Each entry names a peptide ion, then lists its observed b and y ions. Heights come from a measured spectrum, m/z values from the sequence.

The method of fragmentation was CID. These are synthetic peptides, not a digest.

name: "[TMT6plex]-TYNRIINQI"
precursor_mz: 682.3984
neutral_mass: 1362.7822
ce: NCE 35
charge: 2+
peak_list:
  - [331.2179, 7, "b1"]
  - [374.2034, 5, "y3"]
  - [382.7163, 14, "b4++"]
  - [439.2583, 7, "b5++"]
  - [487.2875, 2, "y4"]
  - [494.2812, 7, "b2"]
  - [495.8003, 10, "b6++"]
  - [552.8218, 19, "b7++"]
  - [600.3715, 2, "y5"]
  - [608.3242, 17, "b3"]
  - [616.8511, 100, "b8++"]
  - [756.4727, 5, "y6"]
  - [764.4252, 5, "b4"]
  - [870.5156, 7, "y7"]
  - [877.5093, 5, "b5"]
  - [990.5934, 14, "b6"]
  - [1033.5789, 17, "y8"]
  - [1104.6364, 7, "b7"]

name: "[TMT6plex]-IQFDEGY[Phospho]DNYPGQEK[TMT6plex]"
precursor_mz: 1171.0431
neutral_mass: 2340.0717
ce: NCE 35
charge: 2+
peak_list:
  - [343.2543, 5, "b1"]
  - [376.2757, 13, "y1"]
  - [471.3128, 13, "b2"]
  - [505.3183, 9, "y2"]
  - [590.2958, 4, "y8++"]
  - [618.3813, 6, "b3"]
  - [633.3769, 3, "y3"]
  - [690.3984, 8, "y4"]
  - [711.8106, 1, "y9++"]
  - [733.4082, 74, "b4"]
  - [787.4511, 100, "y5"]
  - [804.8427, 1, "y11++"]
  - [862.4508, 26, "b5"]
  - [919.4723, 7, "b6"]
  - [935.8903, 2, "y13++"]
  - [950.5145, 20, "y6"]
  - [1064.5574, 83, "y7"]
  - [1162.5020, 5, "b7"]
  - [1179.5844, 7, "y8"]
  - [1277.5288, 54, "b8"]
  - [1391.5718, 13, "b9"]
  - [1422.6140, 3, "y9"]
  - [1479.6355, 16, "y10"]
  - [1554.6351, 47, "b10"]
  - [1608.6781, 3, "y11"]
  - [1651.6879, 2, "b11"]
  - [1708.7094, 2, "b12"]
  - [1723.7050, 6, "y12"]
  - [1836.7679, 4, "b13"]
  - [1870.7734, 5, "y13"]
  - [1965.8105, 10, "b14"]

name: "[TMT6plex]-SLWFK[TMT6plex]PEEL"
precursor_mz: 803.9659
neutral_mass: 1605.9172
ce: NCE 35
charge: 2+
peak_list:
  - [317.2022, 16, "b1"]
  - [430.2863, 22, "b2"]
  - [487.2399, 11, "y4"]
  - [560.8496, 97, "b5++"]
  - [609.3760, 2, "b6++"]
  - [616.3656, 30, "b3"]
  - [645.8684, 2, "y8++"]
  - [673.8973, 76, "b7++"]
  - [738.4186, 100, "b8++"]
  - [763.4340, 27, "b4"]
  - [844.4977, 36, "y5"]
  - [991.5662, 43, "y6"]
  - [1120.6919, 35, "b5"]
  - [1177.6455, 39, "y7"]
  - [1290.7295, 15, "y8"]
  - [1346.7872, 1, "b7"]